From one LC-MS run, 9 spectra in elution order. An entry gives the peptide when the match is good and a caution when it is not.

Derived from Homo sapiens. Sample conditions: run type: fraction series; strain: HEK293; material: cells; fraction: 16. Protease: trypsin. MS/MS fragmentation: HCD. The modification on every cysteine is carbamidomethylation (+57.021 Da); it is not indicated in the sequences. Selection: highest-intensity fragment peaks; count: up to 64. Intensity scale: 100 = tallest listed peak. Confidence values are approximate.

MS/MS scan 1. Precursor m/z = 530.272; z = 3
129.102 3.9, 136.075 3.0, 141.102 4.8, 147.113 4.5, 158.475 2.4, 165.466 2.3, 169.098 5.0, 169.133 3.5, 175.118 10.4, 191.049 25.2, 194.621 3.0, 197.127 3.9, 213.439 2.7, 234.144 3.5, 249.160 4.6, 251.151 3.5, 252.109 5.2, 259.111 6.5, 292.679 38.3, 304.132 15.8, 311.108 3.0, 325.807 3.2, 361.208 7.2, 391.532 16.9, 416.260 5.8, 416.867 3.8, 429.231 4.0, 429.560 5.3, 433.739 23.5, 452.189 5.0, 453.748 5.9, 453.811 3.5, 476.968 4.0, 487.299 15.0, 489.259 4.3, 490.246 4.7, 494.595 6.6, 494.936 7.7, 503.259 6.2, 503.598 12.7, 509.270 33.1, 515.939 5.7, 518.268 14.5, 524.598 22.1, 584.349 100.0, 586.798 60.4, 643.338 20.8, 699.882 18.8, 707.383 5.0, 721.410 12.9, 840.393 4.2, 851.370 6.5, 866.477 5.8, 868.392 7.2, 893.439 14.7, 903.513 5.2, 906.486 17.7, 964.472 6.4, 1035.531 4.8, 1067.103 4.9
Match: [Carbamyl]-M[Oxidation]LLHEGQHPAQLR
How sure: 0.99
Other contenders: none
Modifications: carbamylation on the N-terminus and oxidation on M1
Assignments: y1 +R 175.118, y3 +QL 416.260, y4 +A 487.299, y5 +P 584.349, y5++ 292.679, y6 +H 721.410, y6++ 361.208, y8 +GQ 906.486, y8++ 453.748, y9 +E 1035.531, y9++ 518.268, y10++ +H 586.798, y10+++ 391.532, y11++ +L 643.338, y11+++ 429.231, y12++ +L 699.882, b1 +[Carbamyl]-M[Oxidation] 191.049, b2 +L 304.132, b7 868.392, b7-NH3 851.370, p-NH3+++ 524.598, internal PA-CO 141.102, internal PA 169.098, internal LH 251.151, internal HEGQ 452.189

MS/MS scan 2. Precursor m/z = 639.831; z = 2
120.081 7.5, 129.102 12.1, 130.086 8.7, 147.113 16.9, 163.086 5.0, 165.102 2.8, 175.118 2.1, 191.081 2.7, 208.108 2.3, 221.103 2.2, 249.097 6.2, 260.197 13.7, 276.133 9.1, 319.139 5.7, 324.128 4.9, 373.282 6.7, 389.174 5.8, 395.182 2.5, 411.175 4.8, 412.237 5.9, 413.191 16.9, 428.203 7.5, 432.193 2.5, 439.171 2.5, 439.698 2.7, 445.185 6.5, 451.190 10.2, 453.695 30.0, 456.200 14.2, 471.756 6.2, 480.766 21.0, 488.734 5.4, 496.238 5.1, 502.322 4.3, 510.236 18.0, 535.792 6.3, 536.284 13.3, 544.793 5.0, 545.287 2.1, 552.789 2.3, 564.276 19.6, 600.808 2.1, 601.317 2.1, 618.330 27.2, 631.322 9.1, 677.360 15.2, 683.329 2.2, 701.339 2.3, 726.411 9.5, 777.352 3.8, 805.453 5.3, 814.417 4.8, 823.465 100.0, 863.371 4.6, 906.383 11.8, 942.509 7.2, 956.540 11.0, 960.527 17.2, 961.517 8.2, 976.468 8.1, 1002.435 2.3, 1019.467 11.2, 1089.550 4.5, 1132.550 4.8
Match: [Carbamyl]-FQHPSHELLK
How sure: 0.99
Other contenders: none
Modifications: carbamylation on the N-terminus
Assignments: y1 +K 147.113, y2 +L 260.197, y3 +L 373.282, y4 +E 502.322, y6 +SH 726.411, y7 +P 823.465, y7++ 412.237, y8 +H 960.527, y8++ 480.766, y9++ +Q 544.793, b1 +[Carbamyl]-F 191.081, b2 +Q 319.139, b3 +H 456.200, b6++ +PSH 389.174, b7 +E 906.383, b7++ 453.695, b8 +L 1019.467, b8++ 510.236, b9 +L 1132.550, y1-H2O 129.102, y1-NH3 130.086, y7-H2O 805.453, y8-H2O 942.509, y8-H2O++ 471.756, y9-H2O++ 535.792, y9-NH3++ 536.284, b3-NH3 439.171, b7-NH3++ 445.185, b8-NH3 1002.435, a1 163.086, a3 428.203, p-NH3++ 631.322, internal PSHE 451.190, internal PSHEL 564.276, internal PSHELL 677.360, imm F 120.081

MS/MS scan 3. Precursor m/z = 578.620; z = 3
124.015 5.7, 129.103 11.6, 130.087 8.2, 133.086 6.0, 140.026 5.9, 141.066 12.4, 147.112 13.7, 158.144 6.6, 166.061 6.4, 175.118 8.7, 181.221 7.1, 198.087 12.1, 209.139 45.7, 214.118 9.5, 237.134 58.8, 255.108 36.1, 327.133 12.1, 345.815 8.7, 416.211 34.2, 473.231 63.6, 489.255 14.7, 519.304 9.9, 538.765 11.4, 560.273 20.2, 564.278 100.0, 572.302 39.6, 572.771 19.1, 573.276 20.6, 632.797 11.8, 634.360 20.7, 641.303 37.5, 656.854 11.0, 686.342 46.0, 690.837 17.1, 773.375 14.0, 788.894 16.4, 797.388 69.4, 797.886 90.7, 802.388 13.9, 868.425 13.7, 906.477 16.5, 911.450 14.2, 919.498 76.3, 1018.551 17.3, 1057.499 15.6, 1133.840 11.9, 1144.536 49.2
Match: [Carbamyl]-PGGVVHSFSHNVGPGDK
How sure: 0.99
Other contenders: none
Modifications: carbamylation on the N-terminus
Assignments: y1 +K 147.112, y4 +PGD 416.211, y5 +G 473.231, y6 +V 572.302, y7 +N 686.342, y10 +FSH 1057.499, y11 +S 1144.536, y11++ 572.771, y12++ +H 641.303, y13++ +V 690.837, y16++ +GGV 797.388, b1 +[Carbamyl]-P 141.066, b2 +G 198.087, b3 +G 255.108, b9 911.450, y1-H2O 129.103, y1-NH3 130.087, y12-NH3++ 632.797, y16-NH3++ 788.894, internal VH-CO 209.139, internal NV 214.118, internal VH 237.134, y11++ 13C 573.276, y16++ 13C 797.886

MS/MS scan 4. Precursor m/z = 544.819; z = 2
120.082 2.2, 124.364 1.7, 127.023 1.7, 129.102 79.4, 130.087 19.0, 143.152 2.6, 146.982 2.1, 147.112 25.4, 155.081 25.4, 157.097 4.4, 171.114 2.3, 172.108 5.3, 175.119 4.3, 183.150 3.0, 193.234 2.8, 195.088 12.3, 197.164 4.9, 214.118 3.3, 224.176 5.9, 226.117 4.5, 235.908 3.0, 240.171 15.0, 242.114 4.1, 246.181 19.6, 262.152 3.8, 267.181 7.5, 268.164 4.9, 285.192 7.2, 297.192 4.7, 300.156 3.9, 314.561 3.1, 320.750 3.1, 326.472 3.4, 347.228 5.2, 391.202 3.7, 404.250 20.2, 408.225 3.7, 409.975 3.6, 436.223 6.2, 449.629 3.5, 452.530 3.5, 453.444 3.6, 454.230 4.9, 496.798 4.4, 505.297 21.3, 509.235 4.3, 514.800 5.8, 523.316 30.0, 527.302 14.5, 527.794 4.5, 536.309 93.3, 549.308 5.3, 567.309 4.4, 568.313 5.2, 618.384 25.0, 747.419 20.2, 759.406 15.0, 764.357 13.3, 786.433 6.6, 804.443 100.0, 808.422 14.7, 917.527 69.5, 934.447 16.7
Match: [Carbamyl]-KLGELTGTVK
How sure: 0.99
Other contenders: none
Modifications: carbamylation on the N-terminus
Assignments: y1 +K 147.112, y2 +V 246.181, y3 +T 347.228, y4 +G 404.250, y5 +T 505.297, y6 +L 618.384, y7 +E 747.419, y8 +G 804.443, y9 +L 917.527, b1 +[Carbamyl]-K 172.108, b2 +L 285.192, y1-H2O 129.102, y1-NH3 130.087, y8-H2O 786.433, b2-H2O 267.181, b2-NH3 268.164, b4-NH3 454.230, b5-NH3 567.309, p-NH3++ 536.309, internal LG 171.114, internal LGE 300.156

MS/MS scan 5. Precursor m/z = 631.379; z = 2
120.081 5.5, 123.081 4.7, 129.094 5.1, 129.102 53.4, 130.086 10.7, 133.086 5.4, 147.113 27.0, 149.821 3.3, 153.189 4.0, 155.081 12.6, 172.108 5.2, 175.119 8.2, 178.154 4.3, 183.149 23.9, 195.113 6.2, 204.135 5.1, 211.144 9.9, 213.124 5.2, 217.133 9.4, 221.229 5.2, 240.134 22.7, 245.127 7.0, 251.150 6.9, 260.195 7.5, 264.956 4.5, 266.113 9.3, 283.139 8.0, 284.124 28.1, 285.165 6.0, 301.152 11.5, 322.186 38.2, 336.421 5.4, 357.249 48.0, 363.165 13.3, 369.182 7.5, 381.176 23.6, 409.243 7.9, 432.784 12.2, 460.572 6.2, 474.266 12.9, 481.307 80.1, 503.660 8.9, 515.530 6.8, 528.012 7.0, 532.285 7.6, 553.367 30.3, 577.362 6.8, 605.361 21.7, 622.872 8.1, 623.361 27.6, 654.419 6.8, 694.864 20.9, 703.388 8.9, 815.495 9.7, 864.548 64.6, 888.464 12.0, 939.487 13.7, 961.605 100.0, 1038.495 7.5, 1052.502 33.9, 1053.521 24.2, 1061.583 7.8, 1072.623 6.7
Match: [Carbamyl]-KEPPLTPVPLK
How sure: 0.99
Other contenders: none
Modifications: carbamylation on the N-terminus
Assignments: y1 +K 147.113, y2 +L 260.195, y3 +P 357.249, y5 +PV 553.367, y6 +T 654.419, y8 +PL 864.548, y8++ 432.784, y9 +P 961.605, y9++ 481.307, b1 +[Carbamyl]-K 172.108, b2 +E 301.152, y1-H2O 129.102, y1-NH3 130.086, y10-H2O 1072.623, b2-H2O 283.139, b2-NH3 284.124, b3-NH3 381.176, p-NH3++ 622.872, internal PL-CO 183.149, internal PP 195.113, internal PL 211.144, internal PPLT 409.243, internal PPLTPV 605.361

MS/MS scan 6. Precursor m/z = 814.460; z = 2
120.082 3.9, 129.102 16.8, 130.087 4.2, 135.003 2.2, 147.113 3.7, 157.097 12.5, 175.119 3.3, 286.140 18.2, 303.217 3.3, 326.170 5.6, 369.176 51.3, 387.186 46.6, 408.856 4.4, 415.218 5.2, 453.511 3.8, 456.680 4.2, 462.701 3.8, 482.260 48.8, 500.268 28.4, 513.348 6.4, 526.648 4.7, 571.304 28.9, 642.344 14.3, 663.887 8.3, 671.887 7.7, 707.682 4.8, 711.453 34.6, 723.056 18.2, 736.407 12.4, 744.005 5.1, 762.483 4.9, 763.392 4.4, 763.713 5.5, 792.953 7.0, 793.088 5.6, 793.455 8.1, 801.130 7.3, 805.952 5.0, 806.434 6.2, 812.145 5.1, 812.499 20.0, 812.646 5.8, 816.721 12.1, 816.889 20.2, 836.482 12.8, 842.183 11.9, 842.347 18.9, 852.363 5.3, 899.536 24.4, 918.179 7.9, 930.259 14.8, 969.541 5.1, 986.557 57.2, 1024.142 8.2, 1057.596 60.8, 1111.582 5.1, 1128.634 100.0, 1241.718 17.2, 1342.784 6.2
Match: [Carbamyl]-IETIAASSTPTPIRK
How sure: 0.99
Other contenders: none
Modifications: carbamylation on the N-terminus
Assignments: y1 +K 147.113, y2 +R 303.217, y4 +PI 513.348, y6 +PT 711.453, y7 +T 812.499, y8 +S 899.536, y9 +S 986.557, y10 +A 1057.596, y11 +A 1128.634, y12 +I 1241.718, y13 +T 1342.784, y13++ 671.887, y14++ +E 736.407, b1 +[Carbamyl]-I 157.097, b2 +E 286.140, b3 +T 387.186, b4 +I 500.268, b5 +A 571.304, b6 +A 642.344, y1-NH3 130.087, y9-NH3 969.541, b3-H2O 369.176, b4-H2O 482.260, a1 129.102, p-NH3++ 805.952, internal ETIA 415.218

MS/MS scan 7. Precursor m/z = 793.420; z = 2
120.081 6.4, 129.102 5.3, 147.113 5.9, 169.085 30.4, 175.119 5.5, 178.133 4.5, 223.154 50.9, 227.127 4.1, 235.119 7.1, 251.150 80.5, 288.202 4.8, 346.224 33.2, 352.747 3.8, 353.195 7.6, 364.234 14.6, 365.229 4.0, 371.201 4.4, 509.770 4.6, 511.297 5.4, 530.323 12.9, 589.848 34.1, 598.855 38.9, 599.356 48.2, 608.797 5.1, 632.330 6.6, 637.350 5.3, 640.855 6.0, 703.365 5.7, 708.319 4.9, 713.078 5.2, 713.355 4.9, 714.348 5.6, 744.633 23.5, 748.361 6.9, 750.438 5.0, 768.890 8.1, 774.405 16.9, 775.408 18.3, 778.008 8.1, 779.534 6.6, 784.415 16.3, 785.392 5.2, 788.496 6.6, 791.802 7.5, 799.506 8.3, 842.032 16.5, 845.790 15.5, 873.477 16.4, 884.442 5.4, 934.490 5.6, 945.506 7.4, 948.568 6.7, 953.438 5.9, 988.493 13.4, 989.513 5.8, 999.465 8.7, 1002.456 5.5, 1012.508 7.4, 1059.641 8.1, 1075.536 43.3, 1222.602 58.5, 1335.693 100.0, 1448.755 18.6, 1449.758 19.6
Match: HLLFSDVAAQ[Deamidated]QSLR
How sure: 0.55
Other contenders: HLLFSDVAAQQ[Deamidated]SLR - 0.45
The doubt is over which residue is modified.
Assignments (top candidate): y1 +R 175.119, y2 +L 288.202, y5 +Q[Deamidated]QS 632.330, y6 +A 703.365, y7 +A 774.405, y8 +V 873.477, y9 +D 988.493, y10 +S 1075.536, y11 +F 1222.602, y12 +L 1335.693, y13 +L 1448.755, b2 +HL 251.150, b3 +L 364.234, b4 +F 511.297, b6 +SD 713.355, b3-H2O 346.224, a2 223.154, p-H2O++ 784.415, imm F 120.081, y13 13C 1449.758

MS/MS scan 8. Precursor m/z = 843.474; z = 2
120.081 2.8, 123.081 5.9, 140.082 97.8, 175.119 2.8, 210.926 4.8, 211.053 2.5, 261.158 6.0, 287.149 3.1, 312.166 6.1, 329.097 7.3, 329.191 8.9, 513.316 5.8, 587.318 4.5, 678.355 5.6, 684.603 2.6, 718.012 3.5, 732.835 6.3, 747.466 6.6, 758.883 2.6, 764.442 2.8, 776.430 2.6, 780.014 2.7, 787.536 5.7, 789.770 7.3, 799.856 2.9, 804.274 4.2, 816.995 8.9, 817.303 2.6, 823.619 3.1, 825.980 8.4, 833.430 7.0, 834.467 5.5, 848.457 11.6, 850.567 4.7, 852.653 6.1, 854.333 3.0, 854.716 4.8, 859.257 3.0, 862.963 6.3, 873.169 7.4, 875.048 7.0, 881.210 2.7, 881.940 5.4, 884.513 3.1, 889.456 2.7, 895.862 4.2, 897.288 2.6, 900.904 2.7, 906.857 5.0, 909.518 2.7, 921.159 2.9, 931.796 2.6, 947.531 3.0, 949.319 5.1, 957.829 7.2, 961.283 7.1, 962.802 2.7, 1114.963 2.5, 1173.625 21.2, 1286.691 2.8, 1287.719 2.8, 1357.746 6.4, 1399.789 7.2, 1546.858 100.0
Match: [Acetyl]-PFLLPVEAVYSVPGR
How sure: 0.90
Other contenders: none
Modifications: acetylation on the N-terminus
Assignments: y1 +R 175.119, y3 +PG 329.191, y6 +YSV 678.355, y8 +AV 848.457, y11 +PVE 1173.625, y11++ 587.318, y12 +L 1286.691, y13 +L 1399.789, y14 +F 1546.858, b4 513.316, b8 909.518, b12 1357.746, y3-NH3 312.166, p-H2O++ 834.467, imm F 120.081

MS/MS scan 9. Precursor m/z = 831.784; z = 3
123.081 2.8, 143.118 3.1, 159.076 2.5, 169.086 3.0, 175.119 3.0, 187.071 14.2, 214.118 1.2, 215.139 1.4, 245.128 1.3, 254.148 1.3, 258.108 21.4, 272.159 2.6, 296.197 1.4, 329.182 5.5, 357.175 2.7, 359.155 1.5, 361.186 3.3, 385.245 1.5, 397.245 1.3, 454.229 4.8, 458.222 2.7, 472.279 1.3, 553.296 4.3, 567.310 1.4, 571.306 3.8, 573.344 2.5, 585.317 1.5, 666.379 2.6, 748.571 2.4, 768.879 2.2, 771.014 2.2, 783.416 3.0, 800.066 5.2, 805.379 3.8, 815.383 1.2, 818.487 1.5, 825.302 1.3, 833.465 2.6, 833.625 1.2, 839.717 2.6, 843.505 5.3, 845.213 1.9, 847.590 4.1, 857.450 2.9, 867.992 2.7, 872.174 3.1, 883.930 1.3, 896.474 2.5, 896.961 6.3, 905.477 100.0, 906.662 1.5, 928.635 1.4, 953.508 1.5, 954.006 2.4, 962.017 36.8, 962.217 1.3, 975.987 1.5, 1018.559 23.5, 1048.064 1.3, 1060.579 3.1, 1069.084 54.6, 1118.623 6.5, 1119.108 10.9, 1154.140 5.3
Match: GQ[Deamidated]AVTLLPFFTSLTGGSLEELRR
How sure: 0.90
Other contenders: none
Modifications: deamidation on Q2
Assignments: y1 +R 175.119, y4 +ELR 573.344, y14++ 783.416, y16++ +PF 905.477, y17++ +L 962.017, y18++ +L 1018.559, y19++ +T 1069.084, y20++ +V 1118.623, y21++ +A 1154.140, b2 +GQ[Deamidated] 187.071, b3 +A 258.108, b4 +V 357.175, b5 +T 458.222, b6 +L 571.306, y16-H2O++ 896.474, y16-NH3++ 896.961, y17-NH3++ 953.508, y19-NH3++ 1060.579, b6-H2O 553.296, b7-H2O 666.379, a2 159.076, a4 329.182, internal TL 215.139, internal PF 245.128, internal AVT-H2O 254.148, internal AVT 272.159, internal AVTL 385.245, y17-NH3++ 13C 954.006